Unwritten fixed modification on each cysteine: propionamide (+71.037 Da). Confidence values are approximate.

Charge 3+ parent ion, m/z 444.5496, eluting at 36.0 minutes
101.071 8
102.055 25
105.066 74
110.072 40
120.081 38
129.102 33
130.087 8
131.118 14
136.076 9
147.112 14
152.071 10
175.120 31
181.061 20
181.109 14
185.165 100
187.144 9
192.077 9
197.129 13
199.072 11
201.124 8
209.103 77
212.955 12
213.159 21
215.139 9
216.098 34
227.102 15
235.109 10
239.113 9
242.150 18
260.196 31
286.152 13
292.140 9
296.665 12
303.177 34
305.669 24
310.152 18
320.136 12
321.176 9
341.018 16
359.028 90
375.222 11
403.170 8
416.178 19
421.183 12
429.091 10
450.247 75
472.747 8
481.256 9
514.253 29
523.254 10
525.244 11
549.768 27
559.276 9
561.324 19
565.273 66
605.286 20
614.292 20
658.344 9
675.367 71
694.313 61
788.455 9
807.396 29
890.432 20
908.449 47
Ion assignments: 175.120 y1 +R | 303.177 y2 +Q | 450.247 y3 +F | 565.273 y4 +D | 694.313 y5 +E | 807.396 y6 +L | 908.449 y7 +T | 523.254 y8++ +H | 216.098 b2 +SQ | 525.244 b5 +AHT | 286.152 y2-NH3 | 890.432 y7-H2O | 514.253 y8-H2O++ | 549.768 y9-H2O++ | 614.292 y10-NH3++ | 199.072 b2-NH3 | 292.140 int AHT-H2O | 310.152 int AHT | 101.071 imm. Q | 102.055 imm. E | 110.072 imm. H | 120.081 imm. F
Peptide matches:
#1 SQAHTLEDFQR [0.99]
Modifications: none | Molecular formula: C56H86N18O20 | Matched intensity: 42% | Backbone bonds with an ion: 9 of 10 | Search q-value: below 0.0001 | Protein's organism: Bos taurus | Precursor neutral mass: 1330.627 Da
Looks chimeric with: VINSVDIK, charge 2, m/z 444.26; its peaks: 147.112 y1 | 213.159 b2 | 260.196 y2 | 375.222 y3 | 561.324 y5 | 675.367 y6 | 788.455 y7

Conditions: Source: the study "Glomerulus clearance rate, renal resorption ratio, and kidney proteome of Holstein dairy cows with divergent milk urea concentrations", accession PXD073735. The biological source of the sample is Bos taurus. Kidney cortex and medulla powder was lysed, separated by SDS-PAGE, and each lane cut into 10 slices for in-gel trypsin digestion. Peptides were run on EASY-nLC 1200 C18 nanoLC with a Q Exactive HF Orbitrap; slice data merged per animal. Sample conditions: strain: German Holstein; material: kidney cortex and medulla; medium: total mixed ration, 15% crude protein. Digestion: trypsin. Spectra from Q Exactive HF.